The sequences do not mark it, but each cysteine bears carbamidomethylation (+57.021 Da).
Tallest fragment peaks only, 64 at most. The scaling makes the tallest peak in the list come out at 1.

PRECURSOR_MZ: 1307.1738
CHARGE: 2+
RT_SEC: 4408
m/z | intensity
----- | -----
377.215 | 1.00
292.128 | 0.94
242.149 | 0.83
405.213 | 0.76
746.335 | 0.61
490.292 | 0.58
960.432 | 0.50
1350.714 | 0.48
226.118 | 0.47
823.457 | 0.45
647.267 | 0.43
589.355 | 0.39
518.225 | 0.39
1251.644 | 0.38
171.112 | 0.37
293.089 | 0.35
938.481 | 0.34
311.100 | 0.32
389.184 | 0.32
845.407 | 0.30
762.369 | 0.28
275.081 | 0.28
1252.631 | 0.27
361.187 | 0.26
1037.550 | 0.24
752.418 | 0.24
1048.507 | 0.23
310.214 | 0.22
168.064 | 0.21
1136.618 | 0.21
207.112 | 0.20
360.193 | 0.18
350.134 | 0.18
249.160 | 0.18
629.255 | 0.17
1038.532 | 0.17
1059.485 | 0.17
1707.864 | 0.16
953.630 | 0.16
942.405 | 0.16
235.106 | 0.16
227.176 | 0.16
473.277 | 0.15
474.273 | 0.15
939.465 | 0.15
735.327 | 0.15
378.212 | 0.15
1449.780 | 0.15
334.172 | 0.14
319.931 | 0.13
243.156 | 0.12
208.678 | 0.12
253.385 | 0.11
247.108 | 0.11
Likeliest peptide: IGAYLPGAYEEVVDVVN[+0.9840]AYVLTEK
Confidence in the match: secure, 99%
Theoretical neutral mass: 2612.3262 Da; Precursor error: +2.6 ppm; Explained intensity: 53%; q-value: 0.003; Observed mass: 2612.333 Da; Residues whose order the peaks leave open: I1-G2, L5-Y9, V20-K24
Marked peaks:
* 589.355 = y5
* 752.418 = y6
* 823.457 = y7
* 938.481 = y8
* 1037.550 = y9
* 1136.618 = y10
* 1251.644 = y11
* 1350.714 = y12
* 1449.780 = y13
* 1707.864 = y15
* 171.112 = b2
* 242.149 = b3
* 405.213 = b4
* 377.215 = a4
* 226.118 = int. PGA
* 292.128 = int. GAY
* 350.134 = int. N[+0.9840]AY
* 389.184 = int. PGAY
* 518.225 = int. PGAYE
* 647.267 = int. PGAYEE

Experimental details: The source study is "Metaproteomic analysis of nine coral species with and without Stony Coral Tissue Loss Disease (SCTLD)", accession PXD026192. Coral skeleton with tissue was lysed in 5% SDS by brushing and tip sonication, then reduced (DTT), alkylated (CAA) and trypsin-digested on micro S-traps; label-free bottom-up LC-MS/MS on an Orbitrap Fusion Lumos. The sample: organism: Meandrina meandrites; material: coral nubbin (tissue with skeleton). Protease for the digest: trypsin. What were the spectra measured on? Orbitrap Fusion Lumos.